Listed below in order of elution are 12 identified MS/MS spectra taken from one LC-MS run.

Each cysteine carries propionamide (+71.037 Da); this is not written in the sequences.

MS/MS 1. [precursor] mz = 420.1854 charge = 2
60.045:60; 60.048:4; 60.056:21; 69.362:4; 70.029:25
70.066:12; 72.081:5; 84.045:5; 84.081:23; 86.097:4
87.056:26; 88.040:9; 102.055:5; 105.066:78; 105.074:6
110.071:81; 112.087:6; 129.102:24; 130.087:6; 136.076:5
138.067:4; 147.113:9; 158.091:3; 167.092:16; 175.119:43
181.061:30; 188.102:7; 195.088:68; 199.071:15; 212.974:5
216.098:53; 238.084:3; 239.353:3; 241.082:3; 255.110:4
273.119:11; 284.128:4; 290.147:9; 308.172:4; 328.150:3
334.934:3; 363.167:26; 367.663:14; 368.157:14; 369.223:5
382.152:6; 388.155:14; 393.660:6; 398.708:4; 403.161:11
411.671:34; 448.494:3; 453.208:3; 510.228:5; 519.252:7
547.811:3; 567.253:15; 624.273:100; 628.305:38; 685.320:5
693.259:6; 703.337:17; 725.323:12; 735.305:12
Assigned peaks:
ion	m/z
y(1)	175.119
y(2)	290.147
y(3)	453.208
y(4)	510.228
y(5)	567.253
y(5)++	284.128
y(6)	624.273
b(2)	216.098
b(3)	273.119
y(1)-NH3	158.091
y(7)-NH3	735.305
y(7)-H2O++	367.663
y(7)-NH3++	368.157
b(2)-NH3	199.071
b(3)-H2O	255.110
a(1)	60.045
a(2)	188.102
precursor-NH3++	411.671
Q-NH3 immonium	84.045
D immonium	88.040
R-NH3 immonium	112.087
Y immonium	136.076
Sequence: SQGGGYDR (high)
Observed mass: 838.356 Da

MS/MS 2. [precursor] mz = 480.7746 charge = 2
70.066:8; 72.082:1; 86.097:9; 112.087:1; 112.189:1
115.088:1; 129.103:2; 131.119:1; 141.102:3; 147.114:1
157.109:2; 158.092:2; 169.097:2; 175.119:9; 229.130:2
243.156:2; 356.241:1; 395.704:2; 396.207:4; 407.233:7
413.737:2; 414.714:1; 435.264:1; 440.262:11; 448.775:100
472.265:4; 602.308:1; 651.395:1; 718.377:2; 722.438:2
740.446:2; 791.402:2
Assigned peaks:
ion	m/z
y(1)	175.119
b(5)	602.308
y(1)-H2O	157.109
y(1)-NH3	158.092
y(2)-NH3	229.130
y(7)-CH4SO	740.446
b(6)-CH4SO	651.395
a(2)	243.156
a(3)	356.241
precursor-CH4SO++	448.775
precursor-NH3++	472.265
L/I immonium	86.097
R-NH3 immonium	112.087
Sequence: RNLM[+15.9949]ALAR (fairly high)
Observed mass: 959.535 Da

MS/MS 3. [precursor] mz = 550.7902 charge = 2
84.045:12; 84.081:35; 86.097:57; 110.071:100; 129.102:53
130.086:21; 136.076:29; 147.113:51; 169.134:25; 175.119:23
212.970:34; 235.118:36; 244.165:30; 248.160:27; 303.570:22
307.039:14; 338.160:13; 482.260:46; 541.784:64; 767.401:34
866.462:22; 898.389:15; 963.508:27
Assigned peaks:
ion	m/z
y(1)	147.113
y(2)	248.160
y(4)	482.260
y(7)	767.401
y(8)	866.462
y(9)	963.508
b(2)	235.118
y(1)-H2O	129.102
y(1)-NH3	130.086
precursor-H2O++	541.784
E-H2O immonium	84.045
K-NH3 immonium	84.081
H immonium	110.071
Y immonium	136.076
Sequence: HPVGVEYATK (high)
Observed mass: 1099.566 Da

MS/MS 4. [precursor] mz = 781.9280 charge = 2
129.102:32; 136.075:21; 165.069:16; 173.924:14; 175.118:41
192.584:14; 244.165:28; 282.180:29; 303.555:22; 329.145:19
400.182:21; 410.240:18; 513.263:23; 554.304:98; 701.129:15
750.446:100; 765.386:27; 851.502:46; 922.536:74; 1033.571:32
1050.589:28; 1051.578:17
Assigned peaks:
ion	m/z
y(2)	244.165
y(8)	750.446
y(9)	851.502
y(10)	922.536
y(11)	1050.589
b(4)	329.145
b(5)	400.182
b(6)	513.263
y(1)-H2O	129.102
y(11)-NH3	1033.571
internal-PAL	282.180
internal-PALQ	410.240
Sequence: SGSPALQATPPAVAAPK (fairly high)
Observed mass: 1561.841 Da

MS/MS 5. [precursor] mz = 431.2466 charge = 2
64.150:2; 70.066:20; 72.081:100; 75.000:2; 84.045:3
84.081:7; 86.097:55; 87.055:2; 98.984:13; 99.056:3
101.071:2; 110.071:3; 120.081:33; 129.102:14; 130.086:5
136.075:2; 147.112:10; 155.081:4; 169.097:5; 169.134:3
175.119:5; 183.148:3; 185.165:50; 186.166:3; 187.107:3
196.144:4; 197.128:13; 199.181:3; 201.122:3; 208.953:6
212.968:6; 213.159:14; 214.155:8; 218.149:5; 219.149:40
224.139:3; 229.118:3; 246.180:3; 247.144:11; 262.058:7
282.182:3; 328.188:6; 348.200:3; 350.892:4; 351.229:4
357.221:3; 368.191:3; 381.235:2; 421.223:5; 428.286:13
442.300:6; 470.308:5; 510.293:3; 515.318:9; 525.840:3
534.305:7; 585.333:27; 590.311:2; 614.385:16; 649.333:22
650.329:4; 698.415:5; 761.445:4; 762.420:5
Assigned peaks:
ion	m/z
y(1)	175.119
y(3)	421.223
y(4)	534.305
y(5)	649.333
y(6)	762.420
b(2)	213.159
b(3)	328.188
y(4)-CH4SO	470.308
y(5)-CH4SO	585.333
y(6)-CH4SO	698.415
a(2)	185.165
internal-LD-CO	201.122
internal-LD	229.118
V immonium	72.081
L/I immonium	86.097
a(2) isotope	186.166
Sequence: VLDLVM[+15.9949]R (high)
Observed mass: 860.479 Da

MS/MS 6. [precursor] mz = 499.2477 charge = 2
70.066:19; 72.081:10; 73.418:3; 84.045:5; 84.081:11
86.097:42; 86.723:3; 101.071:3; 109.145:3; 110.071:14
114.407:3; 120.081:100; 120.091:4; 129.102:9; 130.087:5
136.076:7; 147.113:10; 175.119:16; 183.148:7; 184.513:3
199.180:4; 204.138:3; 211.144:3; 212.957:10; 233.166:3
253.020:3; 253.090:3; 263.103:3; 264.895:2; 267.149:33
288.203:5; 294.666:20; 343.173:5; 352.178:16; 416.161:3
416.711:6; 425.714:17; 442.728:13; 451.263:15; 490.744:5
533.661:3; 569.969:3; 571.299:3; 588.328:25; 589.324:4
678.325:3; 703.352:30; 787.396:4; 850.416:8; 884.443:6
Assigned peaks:
ion	m/z
y(1)	175.119
y(2)	288.203
y(3)	451.263
y(4)	588.328
y(4)++	294.666
y(5)	703.352
y(5)++	352.178
y(6)	850.416
y(6)++	425.714
y(4)-NH3	571.299
y(5)-H2O++	343.173
y(6)-H2O++	416.711
a(2)	267.149
internal-FD	263.103
L/I immonium	86.097
H immonium	110.071
F immonium	120.081
Y immonium	136.076
Sequence: FFDHYIR (high)
Observed mass: 996.481 Da

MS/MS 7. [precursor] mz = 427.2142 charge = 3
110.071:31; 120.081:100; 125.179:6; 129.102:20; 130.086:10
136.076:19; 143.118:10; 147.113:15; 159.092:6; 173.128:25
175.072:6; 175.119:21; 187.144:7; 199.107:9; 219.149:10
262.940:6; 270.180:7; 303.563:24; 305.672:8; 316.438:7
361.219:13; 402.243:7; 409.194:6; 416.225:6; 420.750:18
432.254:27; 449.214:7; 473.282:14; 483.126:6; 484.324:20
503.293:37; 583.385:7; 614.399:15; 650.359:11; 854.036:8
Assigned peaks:
ion	m/z
y(1)	175.119
y(3)	361.219
y(4)	432.254
y(5)	503.293
y(6)	650.359
F immonium	120.081
Sequence: SQAEDVFAAVSR (fairly high)
Observed mass: 1278.621 Da

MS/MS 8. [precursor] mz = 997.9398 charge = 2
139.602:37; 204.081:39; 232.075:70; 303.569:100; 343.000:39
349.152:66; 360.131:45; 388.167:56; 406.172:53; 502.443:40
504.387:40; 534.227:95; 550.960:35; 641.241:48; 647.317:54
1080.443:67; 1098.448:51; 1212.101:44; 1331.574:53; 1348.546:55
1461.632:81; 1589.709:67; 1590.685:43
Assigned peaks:
ion	m/z
y(3)	349.152
y(4)	406.172
y(5)	534.227
y(6)	647.317
b(5)	641.241
b(9)	1098.448
b(11)	1348.546
b(12)	1461.632
b(13)	1589.709
b(9)-H2O	1080.443
internal-GC	232.075
internal-QGC	360.131
Sequence: SHCQNQDLTSYIQGCGV (fairly high)
Observed mass: 1993.865 Da

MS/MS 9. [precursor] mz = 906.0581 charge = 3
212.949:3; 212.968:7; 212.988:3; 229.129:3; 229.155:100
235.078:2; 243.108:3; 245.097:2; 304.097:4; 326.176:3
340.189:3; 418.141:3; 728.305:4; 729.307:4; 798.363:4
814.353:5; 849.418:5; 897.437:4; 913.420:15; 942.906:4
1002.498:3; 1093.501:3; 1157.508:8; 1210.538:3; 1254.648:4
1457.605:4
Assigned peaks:
ion	m/z
y(2)	229.155
b(2)	235.078
b(7)	814.353
b(8)	913.420
b(10)	1157.508
b(16)++	942.906
y(3)-H2O	340.189
b(8)-CH4SO	849.418
internal-NQ	243.108
internal-PM[+15.9949]	245.097
internal-CE	304.097
internal-NCE	418.141
internal-PSDWNQ	728.305
Sequence: M[+15.9949]SQSLNHVPM[+15.9949]PSDWNQWNCEPL (fairly high)
Observed mass: 2715.152 Da

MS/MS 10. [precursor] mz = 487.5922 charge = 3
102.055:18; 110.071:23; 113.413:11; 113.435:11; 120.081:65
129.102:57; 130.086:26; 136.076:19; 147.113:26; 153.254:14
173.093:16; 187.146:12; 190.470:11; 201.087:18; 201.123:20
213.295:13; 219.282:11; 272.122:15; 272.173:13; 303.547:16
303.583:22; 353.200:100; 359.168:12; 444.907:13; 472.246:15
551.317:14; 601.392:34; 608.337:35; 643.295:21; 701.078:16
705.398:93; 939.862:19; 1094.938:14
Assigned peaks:
ion	m/z
y(1)	147.113
y(5)	551.317
y(6)	608.337
y(7)	705.398
y(7)++	353.200
b(2)	201.087
b(6)	643.295
y(1)-H2O	129.102
y(1)-NH3	130.086
a(2)	173.093
internal-LS	201.123
E immonium	102.055
F immonium	120.081
Sequence: AEEELALPGGFLSK (fairly high)
Observed mass: 1459.755 Da

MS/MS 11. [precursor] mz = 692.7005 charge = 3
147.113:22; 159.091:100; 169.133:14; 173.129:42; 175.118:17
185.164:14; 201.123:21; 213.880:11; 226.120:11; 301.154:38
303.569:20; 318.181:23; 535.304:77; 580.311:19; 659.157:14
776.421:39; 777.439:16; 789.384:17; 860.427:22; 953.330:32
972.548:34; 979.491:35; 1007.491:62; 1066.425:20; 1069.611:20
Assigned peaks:
ion	m/z
y(1)	147.113
y(7)	776.421
y(9)	972.548
y(10)	1069.611
y(10)++	535.304
b(7)	789.384
b(8)	860.427
b(9)	1007.491
a(9)	979.491
internal-LGF	318.181
Sequence: GALFRDEAFPPVPQSLGFK (fairly high)
Observed mass: 2075.080 Da

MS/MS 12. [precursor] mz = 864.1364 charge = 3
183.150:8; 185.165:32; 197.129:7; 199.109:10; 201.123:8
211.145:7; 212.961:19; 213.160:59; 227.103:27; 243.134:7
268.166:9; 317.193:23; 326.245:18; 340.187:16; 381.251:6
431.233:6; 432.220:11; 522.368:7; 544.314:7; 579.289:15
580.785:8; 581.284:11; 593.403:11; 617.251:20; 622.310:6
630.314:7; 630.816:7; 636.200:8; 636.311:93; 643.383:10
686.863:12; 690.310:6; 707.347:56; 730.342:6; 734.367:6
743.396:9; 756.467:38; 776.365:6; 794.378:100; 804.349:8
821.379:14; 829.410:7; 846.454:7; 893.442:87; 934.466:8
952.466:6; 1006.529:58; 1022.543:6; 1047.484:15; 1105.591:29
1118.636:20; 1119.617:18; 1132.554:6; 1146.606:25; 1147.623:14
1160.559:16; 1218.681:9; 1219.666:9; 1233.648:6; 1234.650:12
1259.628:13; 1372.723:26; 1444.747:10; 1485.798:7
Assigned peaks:
ion	m/z
y(3)	317.193
y(4)	432.220
y(5)	579.289
y(6)	636.311
y(7)	707.347
y(8)	794.378
y(9)	893.442
y(10)	1006.529
y(11)	1105.591
y(12)	1218.681
b(2)	213.160
b(3)	326.245
b(5)	522.368
b(6)	593.403
b(7)	756.467
b(10)	1146.606
b(12)	1372.723
b(13)	1485.798
y(8)-H2O	776.365
a(2)	185.165
internal-LP-CO	183.150
internal-PV	197.129
internal-PE-CO	199.109
internal-LP	211.145
internal-PE	227.103
internal-EL	243.134
internal-PVA	268.166
internal-PEL	340.187
internal-LPVA	381.251
Sequence: LVLPVAYEFNPELVLVSAGFDAAR (high)
Observed mass: 2589.387 Da

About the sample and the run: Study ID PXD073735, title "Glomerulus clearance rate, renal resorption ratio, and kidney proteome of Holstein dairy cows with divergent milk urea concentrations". The analysed material came from Bos taurus. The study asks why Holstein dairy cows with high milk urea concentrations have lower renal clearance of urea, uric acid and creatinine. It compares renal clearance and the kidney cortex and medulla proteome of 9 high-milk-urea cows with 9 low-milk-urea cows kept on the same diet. Conditions of this sample: strain: German Holstein; material: kidney cortex and medulla; medium: total mixed ration, 15% crude protein. Digested with trypsin. Instrument for these spectra: Q Exactive HF.